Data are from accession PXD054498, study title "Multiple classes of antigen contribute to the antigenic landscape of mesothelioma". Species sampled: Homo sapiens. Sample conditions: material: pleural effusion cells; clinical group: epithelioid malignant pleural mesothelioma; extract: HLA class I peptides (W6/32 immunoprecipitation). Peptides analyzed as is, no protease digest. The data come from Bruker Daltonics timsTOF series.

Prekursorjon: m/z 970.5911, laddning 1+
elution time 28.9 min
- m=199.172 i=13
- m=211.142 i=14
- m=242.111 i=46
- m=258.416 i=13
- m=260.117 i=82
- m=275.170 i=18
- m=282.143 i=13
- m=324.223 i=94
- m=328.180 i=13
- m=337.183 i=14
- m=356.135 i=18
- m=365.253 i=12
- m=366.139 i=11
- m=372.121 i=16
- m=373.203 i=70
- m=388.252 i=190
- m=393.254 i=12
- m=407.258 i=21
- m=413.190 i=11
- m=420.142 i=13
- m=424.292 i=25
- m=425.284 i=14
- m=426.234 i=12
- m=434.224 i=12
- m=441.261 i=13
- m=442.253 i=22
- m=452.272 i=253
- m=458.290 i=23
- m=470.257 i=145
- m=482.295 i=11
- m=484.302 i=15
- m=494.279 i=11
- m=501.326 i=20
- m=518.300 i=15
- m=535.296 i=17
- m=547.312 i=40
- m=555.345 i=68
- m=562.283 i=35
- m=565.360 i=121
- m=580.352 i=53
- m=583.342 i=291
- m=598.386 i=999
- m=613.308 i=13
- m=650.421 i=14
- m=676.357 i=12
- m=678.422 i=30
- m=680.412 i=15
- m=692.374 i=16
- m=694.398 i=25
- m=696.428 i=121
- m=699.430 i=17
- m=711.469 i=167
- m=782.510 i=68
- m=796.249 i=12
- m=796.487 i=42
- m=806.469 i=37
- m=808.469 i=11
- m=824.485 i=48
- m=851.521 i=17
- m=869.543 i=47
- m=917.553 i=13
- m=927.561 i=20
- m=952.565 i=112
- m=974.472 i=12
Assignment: TSALPIIQK
Certainty: 0.99
Close rivals: nothing close
Mods: none
Molecular formula: C44H79N11O13
Calculated mass: 969.5859 Da
Intensity explained: 71%
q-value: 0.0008
Protein match: Perilipin-2 (PLIN2, Q99541)
Protein positions: 63-71
Species: Homo sapiens
Peaks accounted for: y5 (598.386), b6 (583.342), y3 (388.252), y6 (711.469), b5 (470.257), b7 (696.428), parent-18 (952.565), internal LPI (324.223), b3 (260.117), b4 (373.203), y7 (782.510), a6 (555.345), b8 (824.485), y8 (869.543), a8 (796.487), b8-18 (806.469), b7-18 (678.422), y4 (501.326), y2 (275.170), y8-18 (851.521), y4-17 (484.302), internal LP (211.142)